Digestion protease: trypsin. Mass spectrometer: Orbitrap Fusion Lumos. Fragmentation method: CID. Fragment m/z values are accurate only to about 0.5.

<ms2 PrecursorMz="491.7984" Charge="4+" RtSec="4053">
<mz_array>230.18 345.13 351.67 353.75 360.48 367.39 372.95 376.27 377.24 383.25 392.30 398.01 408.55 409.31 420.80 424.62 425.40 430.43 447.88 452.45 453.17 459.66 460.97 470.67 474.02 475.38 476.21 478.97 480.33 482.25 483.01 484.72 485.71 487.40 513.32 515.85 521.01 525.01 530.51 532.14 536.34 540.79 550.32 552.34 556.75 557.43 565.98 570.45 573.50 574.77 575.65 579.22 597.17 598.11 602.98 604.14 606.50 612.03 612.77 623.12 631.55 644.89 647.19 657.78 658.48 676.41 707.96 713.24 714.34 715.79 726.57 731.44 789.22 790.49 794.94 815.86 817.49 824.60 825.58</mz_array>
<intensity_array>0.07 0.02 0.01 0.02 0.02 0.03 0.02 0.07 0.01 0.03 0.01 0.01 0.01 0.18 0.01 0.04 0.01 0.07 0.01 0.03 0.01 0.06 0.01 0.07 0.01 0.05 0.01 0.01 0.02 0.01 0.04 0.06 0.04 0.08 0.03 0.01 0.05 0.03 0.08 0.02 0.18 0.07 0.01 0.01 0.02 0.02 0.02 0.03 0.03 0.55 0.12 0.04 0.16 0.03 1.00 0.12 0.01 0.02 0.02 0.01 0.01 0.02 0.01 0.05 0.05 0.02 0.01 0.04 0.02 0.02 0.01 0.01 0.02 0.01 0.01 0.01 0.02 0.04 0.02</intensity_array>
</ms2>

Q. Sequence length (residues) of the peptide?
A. Number of residues: 8.

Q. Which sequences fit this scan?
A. (tmt)-DK(tmt)DK(tmt)NYHK(tmt) - very high

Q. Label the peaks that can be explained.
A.
y1: 376.27
y2: 513.32
y5++: 574.77
b1: 345.13
b3: 817.49
b3++: 409.31
b7+++: 530.51
y1 isotope: 377.24

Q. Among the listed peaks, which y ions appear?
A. y1, y2 and y5.

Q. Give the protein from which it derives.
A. Bleomycin hydrolase (Blmh, P70645), residues 237 to 244.